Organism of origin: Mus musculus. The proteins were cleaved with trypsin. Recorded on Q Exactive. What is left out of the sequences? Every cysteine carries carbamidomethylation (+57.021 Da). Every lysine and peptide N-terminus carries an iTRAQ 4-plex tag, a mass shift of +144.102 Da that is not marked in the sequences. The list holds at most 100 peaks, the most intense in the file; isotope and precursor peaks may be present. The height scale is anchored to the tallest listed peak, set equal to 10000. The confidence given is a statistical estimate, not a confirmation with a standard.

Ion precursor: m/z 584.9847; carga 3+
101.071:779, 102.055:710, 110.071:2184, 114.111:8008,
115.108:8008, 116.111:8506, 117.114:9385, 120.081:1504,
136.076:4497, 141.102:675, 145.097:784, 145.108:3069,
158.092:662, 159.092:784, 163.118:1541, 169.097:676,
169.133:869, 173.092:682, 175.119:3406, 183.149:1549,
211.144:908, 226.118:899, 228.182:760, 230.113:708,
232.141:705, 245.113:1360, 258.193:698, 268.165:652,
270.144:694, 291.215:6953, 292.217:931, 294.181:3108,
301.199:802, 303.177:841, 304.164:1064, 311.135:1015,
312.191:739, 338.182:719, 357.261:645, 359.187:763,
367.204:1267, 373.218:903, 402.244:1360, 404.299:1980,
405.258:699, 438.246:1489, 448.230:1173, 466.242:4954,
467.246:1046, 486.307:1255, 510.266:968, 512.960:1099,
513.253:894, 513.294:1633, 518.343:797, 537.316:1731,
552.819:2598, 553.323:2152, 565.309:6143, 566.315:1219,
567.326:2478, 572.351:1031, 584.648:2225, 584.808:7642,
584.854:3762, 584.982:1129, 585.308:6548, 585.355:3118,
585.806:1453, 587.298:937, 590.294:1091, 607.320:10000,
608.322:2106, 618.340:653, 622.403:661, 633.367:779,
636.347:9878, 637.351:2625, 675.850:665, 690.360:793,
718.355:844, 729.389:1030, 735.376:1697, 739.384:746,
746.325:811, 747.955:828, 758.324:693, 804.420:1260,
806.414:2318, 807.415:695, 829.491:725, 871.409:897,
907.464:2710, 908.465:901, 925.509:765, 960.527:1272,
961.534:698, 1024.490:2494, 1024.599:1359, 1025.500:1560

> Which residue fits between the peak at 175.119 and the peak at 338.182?
The gap comes to 163.063. The residue that fits is tyrosine (Y), residue mass 163.063.

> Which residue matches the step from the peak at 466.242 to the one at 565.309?
The match is valine (V): gap 99.067, residue mass 99.068.

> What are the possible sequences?
ASYVAPLTAQPATYR
Match probability: 0.99

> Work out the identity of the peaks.
imm(Q) 101.071
reporter ion 114.111
reporter ion 115.108
reporter ion 116.111
reporter ion 117.114
imm(Y) 136.076
internal AP-CO 141.102
internal TA-CO 145.097
intact tag 145.108
y1-NH3 158.092
internal AP 169.097
internal TA 173.092
y1 175.119
internal PL-CO 183.149
internal PL 211.144
internal QP 226.118
internal VAP 268.165
internal PAT 270.144
internal PLT-H2O 294.181
b2 303.177
y5^2 304.164
internal PLT 312.191
y2 338.182
y6-H2O^2 359.187
a3 438.246
b3-H2O 448.230
b3 466.242
b3 isotope 467.246
y4 510.266
a4 537.316
b4 565.309
b4 isotope 566.315
precursor^3 584.982
y5-NH3 590.294
y5 607.320
y5 isotope 608.322
b5-H2O 618.340
b5 636.347
b5 isotope 637.351
y6-NH3 718.355
y6 735.376
y7 806.414
y7 isotope 807.415
y8 907.464
y8 isotope 908.465